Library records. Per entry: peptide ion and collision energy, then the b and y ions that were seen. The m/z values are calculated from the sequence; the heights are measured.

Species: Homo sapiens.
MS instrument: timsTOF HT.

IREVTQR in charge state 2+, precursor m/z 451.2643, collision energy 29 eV
• 303.178 (227) "y2"
• 399.235 (350) "b3"
• 404.225 (322) "y3"
• 498.303 (168) "b4"
• 503.294 (381) "y4"
• 599.351 (304) "b5"
• 632.336 (999) "y5"
• 727.410 (322) "b6"

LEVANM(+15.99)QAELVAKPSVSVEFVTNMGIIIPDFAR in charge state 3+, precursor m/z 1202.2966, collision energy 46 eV
• 508.251 (511) "y4"
• 605.304 (433) "y5"
• 718.388 (999) "y6"
• 831.472 (389) "y7"
• 1001.578 (355) "y9"
• 1237.136 (555) "b23(2+)"
• 1245.675 (477) "y23(2+)"
• 1285.646 (477) "b12"
• 1302.656 (588) "b24(2+)"
• 1331.167 (588) "b25(2+)"
• 1347.709 (389) "y12"
• 1387.709 (433) "b26(2+)"
• 1444.251 (766) "b27(2+)"
• 1500.793 (389) "b28(2+)"

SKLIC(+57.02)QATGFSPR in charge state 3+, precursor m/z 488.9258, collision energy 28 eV
• 216.134 (721) "b2"
• 506.272 (565) "y4"
• 563.294 (999) "y5"
• 602.333 (452) "b5"
• 664.341 (504) "y6"
• 730.392 (374) "b6"
• 735.378 (417) "y7"
• 863.437 (582) "y8"